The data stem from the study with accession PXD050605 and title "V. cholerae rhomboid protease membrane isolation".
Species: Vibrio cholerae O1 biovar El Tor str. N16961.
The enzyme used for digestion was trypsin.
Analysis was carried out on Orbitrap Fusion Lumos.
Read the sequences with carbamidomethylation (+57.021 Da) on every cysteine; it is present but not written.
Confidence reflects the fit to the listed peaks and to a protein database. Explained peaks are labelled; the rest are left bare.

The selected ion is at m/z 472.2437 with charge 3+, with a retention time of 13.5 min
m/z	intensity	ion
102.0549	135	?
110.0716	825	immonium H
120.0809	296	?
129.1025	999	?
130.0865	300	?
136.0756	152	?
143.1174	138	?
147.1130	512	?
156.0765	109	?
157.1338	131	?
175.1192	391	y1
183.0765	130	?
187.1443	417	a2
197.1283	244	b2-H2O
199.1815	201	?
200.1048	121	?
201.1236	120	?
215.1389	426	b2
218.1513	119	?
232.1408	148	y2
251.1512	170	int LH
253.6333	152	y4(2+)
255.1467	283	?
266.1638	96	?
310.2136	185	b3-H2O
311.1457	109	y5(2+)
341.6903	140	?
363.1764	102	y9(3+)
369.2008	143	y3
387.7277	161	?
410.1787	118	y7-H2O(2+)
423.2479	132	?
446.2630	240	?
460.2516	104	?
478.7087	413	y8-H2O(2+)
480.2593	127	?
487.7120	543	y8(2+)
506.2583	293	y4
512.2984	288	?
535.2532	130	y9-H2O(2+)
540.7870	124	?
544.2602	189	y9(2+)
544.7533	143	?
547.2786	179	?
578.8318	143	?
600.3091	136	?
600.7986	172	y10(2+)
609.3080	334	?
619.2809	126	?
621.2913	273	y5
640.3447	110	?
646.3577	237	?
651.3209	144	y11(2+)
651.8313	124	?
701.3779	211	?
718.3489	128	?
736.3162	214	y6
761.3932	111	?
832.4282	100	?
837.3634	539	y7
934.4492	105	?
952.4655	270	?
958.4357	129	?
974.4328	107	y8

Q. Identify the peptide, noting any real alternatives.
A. LTILHTN(+0.98)DHHGR
Confidence: 0.99